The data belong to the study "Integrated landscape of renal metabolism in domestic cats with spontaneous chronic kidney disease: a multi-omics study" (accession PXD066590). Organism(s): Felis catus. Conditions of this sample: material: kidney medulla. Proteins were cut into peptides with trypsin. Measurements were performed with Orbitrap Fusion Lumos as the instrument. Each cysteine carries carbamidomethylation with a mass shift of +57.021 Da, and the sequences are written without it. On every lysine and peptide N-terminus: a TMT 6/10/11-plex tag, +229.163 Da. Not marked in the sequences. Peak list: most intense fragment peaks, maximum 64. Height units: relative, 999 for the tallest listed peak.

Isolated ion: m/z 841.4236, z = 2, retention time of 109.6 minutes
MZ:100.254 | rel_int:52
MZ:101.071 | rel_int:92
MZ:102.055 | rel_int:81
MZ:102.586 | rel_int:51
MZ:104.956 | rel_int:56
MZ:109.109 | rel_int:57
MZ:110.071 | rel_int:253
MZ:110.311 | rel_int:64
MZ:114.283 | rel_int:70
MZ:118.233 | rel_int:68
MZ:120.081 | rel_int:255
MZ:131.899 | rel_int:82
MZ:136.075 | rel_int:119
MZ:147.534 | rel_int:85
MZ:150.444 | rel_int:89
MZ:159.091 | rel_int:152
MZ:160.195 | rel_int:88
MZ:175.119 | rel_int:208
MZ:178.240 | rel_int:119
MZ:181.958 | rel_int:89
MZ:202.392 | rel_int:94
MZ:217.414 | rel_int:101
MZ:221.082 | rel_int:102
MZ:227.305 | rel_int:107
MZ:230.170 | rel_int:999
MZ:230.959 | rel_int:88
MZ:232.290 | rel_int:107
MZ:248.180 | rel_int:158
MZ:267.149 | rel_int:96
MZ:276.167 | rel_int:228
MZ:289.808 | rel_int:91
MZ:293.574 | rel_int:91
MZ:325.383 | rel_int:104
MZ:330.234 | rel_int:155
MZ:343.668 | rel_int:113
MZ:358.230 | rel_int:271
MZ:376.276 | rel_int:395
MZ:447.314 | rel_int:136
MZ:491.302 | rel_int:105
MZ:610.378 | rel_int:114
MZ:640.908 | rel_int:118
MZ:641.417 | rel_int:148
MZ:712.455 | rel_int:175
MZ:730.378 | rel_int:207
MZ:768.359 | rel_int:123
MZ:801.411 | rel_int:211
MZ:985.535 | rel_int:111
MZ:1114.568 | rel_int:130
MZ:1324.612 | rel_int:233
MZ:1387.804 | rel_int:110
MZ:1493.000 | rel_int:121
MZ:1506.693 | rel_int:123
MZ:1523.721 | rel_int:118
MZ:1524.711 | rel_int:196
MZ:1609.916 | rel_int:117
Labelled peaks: [(175.12, "y1"), (276.17, "y2"), (768.36, "y6"), (1324.61, "y11"), (358.23, "b1"), (730.38, "b4"), (801.41, "b5"), (985.54, "b7"), (1114.57, "b8"), (330.23, "a1"), (101.07, "immonium Q"), (102.06, "immonium E"), (136.08, "immonium Y"), (159.09, "immonium W"), (230.17, "whole tag")]
Suggested sequence: QGWEALAEYETR
Probability: 0.99
PTMs: only the fixed ones; Error: +1.0 ppm; Share of listed intensity explained: 41%; Bonds covered: 8 of 11; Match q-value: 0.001; From protein: Periplakin (PPL, A0ABI7WEE3); Neutral mass: 1680.833 Da; Order not shown by the fragments: G2-E4, Y9-E10